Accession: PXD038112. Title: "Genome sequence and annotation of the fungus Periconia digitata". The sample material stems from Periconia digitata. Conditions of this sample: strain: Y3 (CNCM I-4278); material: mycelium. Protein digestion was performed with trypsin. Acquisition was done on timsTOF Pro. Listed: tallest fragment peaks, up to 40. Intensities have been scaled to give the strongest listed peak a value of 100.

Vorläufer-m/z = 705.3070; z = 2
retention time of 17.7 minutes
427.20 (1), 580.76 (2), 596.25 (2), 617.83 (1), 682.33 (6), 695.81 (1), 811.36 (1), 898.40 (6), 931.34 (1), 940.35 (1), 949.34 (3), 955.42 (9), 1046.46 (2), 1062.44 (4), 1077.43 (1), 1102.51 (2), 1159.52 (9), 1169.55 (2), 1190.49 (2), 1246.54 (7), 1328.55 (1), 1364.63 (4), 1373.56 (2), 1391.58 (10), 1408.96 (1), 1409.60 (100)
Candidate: YSGFGSEPDHWK (99%)
Mods: none; Formula: C65H84N16O20; Theoretical neutral mass: 1408.6048 Da; Source protein: Arf-GAP domain-containing protein (PDIGIT_LOCUS10477, A0A9W4UJZ0); Neutral mass: 1408.599 Da
Peak assignments: 682.33 is y5 | 811.36 is y6 | 898.40 is y7 | 955.42 is y8 | 1102.51 is y9 | 1159.52 is y10 | 1246.54 is y11 | 940.35 is b9 | 1077.43 is b10 | 1409.60 is precursor